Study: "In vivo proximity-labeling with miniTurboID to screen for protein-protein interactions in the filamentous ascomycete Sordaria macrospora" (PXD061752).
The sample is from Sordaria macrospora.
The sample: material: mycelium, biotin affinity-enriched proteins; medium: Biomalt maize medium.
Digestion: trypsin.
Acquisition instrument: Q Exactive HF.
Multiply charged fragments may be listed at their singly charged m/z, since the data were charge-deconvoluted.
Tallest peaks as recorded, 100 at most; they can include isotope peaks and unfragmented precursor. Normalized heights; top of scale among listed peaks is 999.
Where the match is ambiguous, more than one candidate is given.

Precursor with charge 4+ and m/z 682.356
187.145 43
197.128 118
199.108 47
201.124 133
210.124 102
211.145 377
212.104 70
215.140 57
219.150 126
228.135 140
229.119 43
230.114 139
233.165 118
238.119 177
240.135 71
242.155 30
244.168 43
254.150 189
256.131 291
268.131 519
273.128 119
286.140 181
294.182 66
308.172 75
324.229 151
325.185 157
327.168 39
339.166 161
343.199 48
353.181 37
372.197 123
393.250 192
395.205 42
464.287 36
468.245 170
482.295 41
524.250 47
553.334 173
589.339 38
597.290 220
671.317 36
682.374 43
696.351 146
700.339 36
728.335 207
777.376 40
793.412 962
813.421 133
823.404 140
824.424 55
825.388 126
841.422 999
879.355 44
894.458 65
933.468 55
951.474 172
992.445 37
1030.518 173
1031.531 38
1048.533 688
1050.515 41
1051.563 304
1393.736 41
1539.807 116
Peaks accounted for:
- y2 +FK, 294.182
- y4 +SS, 468.245
- y5 +E, 597.290
- y6 +V, 696.351
- y7 +P, 793.412
- y8 +T, 894.458
- y9 +G, 951.474
- y10 +P, 1048.533
- b3 +LGH, 308.172
- b4 +S, 395.205
- b5 +E, 524.250
- b6 +F, 671.317
- b7 +G, 728.335
- b8 +L, 841.422
- b10 +PI, 1051.563
- b14, 1393.736
- y9-18, 933.468
- y10-18, 1030.518
- b8-18, 823.404
- a7, 700.339
- a8, 813.421
- internal PV, 197.128
- internal TP, 199.108
- internal LS, 201.124
- internal LP, 211.145
- internal SAA-18, 212.104
- internal VE, 229.119
- internal SAA, 230.114
- internal APS-18, 238.119
- internal AAP, 240.135
- internal APS, 256.131
- internal PST-18, 268.131
- internal PST, 286.140
- internal LPI, 324.229
- internal SAAP, 327.168
- internal LSAA, 343.199
- internal PGTP, 353.181
- internal PILSA, 482.295
- internal PILSAA, 553.334
Call: LGHSEFGLPILSAAPSTPGTPVESSFK
Match probability: 99%
Modifications: none | Formula: C124H192N30O39 | Monoisotopic mass: 2725.3963 Da | Share of listed intensity explained: 77% | Backbone bonds with an ion: 16 of 26 | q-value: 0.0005 | From protein: Biotin carboxylase (SMACR_09567, A0A8S8ZG96) | Location: 1134-1160 | Protein's organism: Sordaria macrospora | Residues the ladder does not order: L1-H3, P9-I10, L11-A14, P15-T17, F26-K27